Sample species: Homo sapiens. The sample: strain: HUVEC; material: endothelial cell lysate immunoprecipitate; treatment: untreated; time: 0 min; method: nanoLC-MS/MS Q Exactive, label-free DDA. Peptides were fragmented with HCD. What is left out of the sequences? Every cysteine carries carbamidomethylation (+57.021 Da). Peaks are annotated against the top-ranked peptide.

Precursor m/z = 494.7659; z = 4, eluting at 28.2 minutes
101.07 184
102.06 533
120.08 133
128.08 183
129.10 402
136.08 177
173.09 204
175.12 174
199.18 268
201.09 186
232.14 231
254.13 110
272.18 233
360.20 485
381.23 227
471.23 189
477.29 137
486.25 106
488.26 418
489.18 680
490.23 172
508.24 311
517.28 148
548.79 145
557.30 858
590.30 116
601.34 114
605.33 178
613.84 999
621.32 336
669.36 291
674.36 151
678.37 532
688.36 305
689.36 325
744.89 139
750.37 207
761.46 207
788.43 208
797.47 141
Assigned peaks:
| m/z | ion |
|---|---|
| 101.07 | imm. Q |
| 102.06 | imm. E |
| 136.08 | imm. Y |
| 175.12 | y(1) |
| 232.14 | y(2) |
| 360.20 | y(3) |
| 471.23 | y(4)-17 |
| 477.29 | y(8)^2 |
| 488.26 | y(4) |
| 490.23 | b(4)-18 |
| 508.24 | b(4) |
| 548.79 | y(9)-17^2 |
| 557.30 | y(9)^2 |
| 590.30 | b(9)^2 |
| 601.34 | y(5) |
| 605.33 | y(10)-17^2 |
| 613.84 | y(10)^2 |
| 621.32 | b(5) |
| 669.36 | y(11)-18^2 |
| 678.37 | y(11)^2 |
| 688.36 | b(11)^2 |
| 744.89 | b(12)^2 |
| 750.37 | b(6) |
| 797.47 | y(7) |
Best hit: KYESLELCRPVLQQGR [0.99]
PTMs: only the fixed ones
Formula: C85H142N26O26S
Calculated mass: 1975.0309 Da
Error: +1.8 ppm
Share of listed intensity explained: 66%
Bonds covered: 11 of 15
Organism: Homo sapiens